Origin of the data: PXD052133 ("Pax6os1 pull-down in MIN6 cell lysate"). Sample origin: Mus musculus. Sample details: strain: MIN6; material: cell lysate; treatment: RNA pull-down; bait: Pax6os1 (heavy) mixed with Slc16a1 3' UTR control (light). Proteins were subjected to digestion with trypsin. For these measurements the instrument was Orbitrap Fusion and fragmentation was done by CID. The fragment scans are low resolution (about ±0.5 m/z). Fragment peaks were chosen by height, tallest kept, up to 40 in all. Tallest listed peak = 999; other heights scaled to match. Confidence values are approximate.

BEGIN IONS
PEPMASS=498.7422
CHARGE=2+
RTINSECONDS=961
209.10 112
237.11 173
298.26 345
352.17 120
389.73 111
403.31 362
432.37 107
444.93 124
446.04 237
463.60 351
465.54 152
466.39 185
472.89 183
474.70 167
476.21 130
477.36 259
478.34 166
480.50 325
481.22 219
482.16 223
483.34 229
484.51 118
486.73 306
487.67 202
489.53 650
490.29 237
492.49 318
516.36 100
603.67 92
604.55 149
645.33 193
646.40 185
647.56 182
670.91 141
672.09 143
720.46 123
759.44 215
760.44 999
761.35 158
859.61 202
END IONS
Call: HVDEFSPR[Label:13C(6)15N(4)] (98%)
Modifications: a heavy SILAC label on R8 | Formula: C37[13C]6H63N9[15N]4O14 | Theoretical neutral mass: 995.4700 Da | Precursor error: -0.2 ppm | Share of listed intensity explained: 30% | Source protein: DNA replication licensing factor MCM6 (Mcm6, P97311) | Residues: 408-415 | Taxon: Mus musculus | Stretches of unproven order: H1-V2, F5-R8
Identified fragments: y(6) 760.44 | p-H2O++ 489.53 | b(4) 481.22 | y(5) 645.33 | b(2) 237.11 | y(6) M+1 761.35 | b(3) 352.17 | a(2) 209.10 | y(4) 516.36